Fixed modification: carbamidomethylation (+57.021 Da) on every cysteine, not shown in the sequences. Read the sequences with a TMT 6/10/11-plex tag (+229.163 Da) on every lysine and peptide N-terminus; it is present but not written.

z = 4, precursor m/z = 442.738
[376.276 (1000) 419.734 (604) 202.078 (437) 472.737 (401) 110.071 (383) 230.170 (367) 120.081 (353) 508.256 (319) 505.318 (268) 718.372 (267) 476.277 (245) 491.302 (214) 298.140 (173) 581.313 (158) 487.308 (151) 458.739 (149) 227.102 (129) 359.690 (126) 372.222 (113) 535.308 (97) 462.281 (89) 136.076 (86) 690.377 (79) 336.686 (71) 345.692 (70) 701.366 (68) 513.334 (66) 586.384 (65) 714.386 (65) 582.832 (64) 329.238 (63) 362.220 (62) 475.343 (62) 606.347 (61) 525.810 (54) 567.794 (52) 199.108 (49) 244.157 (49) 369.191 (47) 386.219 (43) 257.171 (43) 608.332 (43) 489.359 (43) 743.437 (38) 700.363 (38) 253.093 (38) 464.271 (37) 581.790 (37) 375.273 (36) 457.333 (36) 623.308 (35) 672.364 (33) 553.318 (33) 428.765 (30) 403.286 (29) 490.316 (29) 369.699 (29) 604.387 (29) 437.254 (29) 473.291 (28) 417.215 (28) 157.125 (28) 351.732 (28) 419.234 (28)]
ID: TYSHPEAFTEK
Match confidence: secure, 99%
PTMs: only the fixed ones | Molecular formula: C75[13C]8H124N16[15N]2O24 | Calculated mass: 1766.9245 Da | Intensity explained: 56% | Bonds covered: 7 of 10 | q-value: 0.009 | Precursor neutral mass: 1766.923 Da | Residues whose order the peaks leave open: T1-S3, P5-E6
Matched peaks: 376.276 y1+, 505.318 y2+, 581.313 b3+, 718.372 b4+, 359.690 b4++, 472.737 b6++, 508.256 b7++, 581.790 b8++, 487.308 y2-H2O+, 244.157 y2-H2O++, 700.363 b4-H2O+, 623.308 b9-H2O++, 553.318 a3+, 690.377 a4+, 199.108 internal PE-CO, 227.102 internal PE, 298.140 internal PEA, 110.071 Imm-H, 120.081 Imm-F, 136.076 Imm-Y, 230.170 intact tag

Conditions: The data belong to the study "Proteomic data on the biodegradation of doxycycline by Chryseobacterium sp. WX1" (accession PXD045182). Taxon: Chryseobacterium sp. P567. Sample details: strain: WX1; material: cells; time: 24 h; medium: doxycycline degradation medium. Enzyme: trypsin. Instrument: Orbitrap Exploris 480, HCD.